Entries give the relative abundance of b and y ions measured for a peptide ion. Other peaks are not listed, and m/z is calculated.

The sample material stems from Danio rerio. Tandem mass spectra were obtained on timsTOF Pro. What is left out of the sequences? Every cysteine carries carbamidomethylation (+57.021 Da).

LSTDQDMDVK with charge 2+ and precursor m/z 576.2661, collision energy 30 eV
201.1234 114 b2
246.1812 611 y2
361.2082 999 y3
417.1980 57 b4
492.2487 588 y4
545.2566 131 b5
607.2756 194 y5
660.2835 68 b6
735.3342 462 y6
850.3611 668 y7
906.3510 108 b8
951.4088 948 y8
1038.4408 348 y9

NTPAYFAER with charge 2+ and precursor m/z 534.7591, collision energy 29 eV
216.0979 485 b2
304.1616 330 y2
375.1987 407 y3
384.1878 495 b4
522.2671 854 y4
547.2511 281 b5
685.3304 417 y5
694.3195 553 b6
756.3675 999 y6
765.3566 291 b7
853.4203 543 y7
954.4680 340 y8

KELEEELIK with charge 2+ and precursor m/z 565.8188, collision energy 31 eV
258.1448 558 b2
260.1969 676 y2
371.2289 793 b3
373.2809 558 y3
500.2715 147 b4
502.3235 279 y4
629.3141 323 b5
631.3661 999 y5
758.3567 529 b6
760.4087 382 y6
871.4407 793 b7
873.4928 779 y7
984.5248 602 b8
1002.5353 441 y8

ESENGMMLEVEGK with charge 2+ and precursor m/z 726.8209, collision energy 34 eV
204.1343 215 y2
333.1768 775 y3
346.1245 364 b3
432.2453 681 y4
460.1674 504 b4
517.1889 672 b5
561.2878 999 y5
648.2294 476 b6
674.3719 915 y6
779.2698 84 b7
805.4124 868 y7
892.3539 177 b8
936.4529 532 y8
993.4744 318 y9
1021.3965 131 b9
1107.5173 205 y10
1120.4650 84 b10
1236.5599 205 y11
1323.5919 103 y12

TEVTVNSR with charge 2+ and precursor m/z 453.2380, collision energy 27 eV
231.0975 267 b2
330.1660 68 b3
376.1939 248 y3
431.2137 223 b4
475.2623 385 y4
576.3100 999 y5
675.3784 608 y6
804.4210 149 y7

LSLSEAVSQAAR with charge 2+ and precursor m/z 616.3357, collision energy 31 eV
201.1234 424 b2
246.1561 240 y2
314.2074 264 b3
317.1932 384 y3
401.2395 384 b4
445.2518 152 y4
530.2820 336 b5
532.2838 695 y5
601.3192 72 b6
631.3522 999 y6
702.3893 480 y7
787.4196 72 b8
831.4319 312 y8
918.4639 879 y9
986.5153 104 b10
1031.5480 280 y10
1118.5801 184 y11

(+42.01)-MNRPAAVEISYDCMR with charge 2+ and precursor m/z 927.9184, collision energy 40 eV
306.1594 317 y2
444.2024 333 b3
466.1901 999 y3
581.2170 428 y4
831.3124 523 y6
911.4404 143 b8
1389.6467 317 b12

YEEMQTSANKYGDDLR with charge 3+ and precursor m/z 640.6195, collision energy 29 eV
288.2030 710 y2
293.1132 662 b2
403.2299 518 y3
422.1558 999 b3
490.7434 457 y8²⁺
518.2569 253 y4
553.1963 180 b4
569.7780 674 y10²⁺
620.3018 590 y11²⁺
684.3311 722 y12²⁺
738.3417 144 y6
749.8514 470 y13²⁺
814.3727 530 y14²⁺
878.8940 313 y15²⁺

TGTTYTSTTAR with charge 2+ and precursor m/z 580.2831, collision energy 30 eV
260.1241 999 b3
347.2037 587 y3
448.2514 225 y4
524.2351 175 b5
535.2834 599 y5
636.3311 375 y6
799.3945 874 y7
900.4421 162 y8
1001.4898 112 y9
1058.5112 137 y10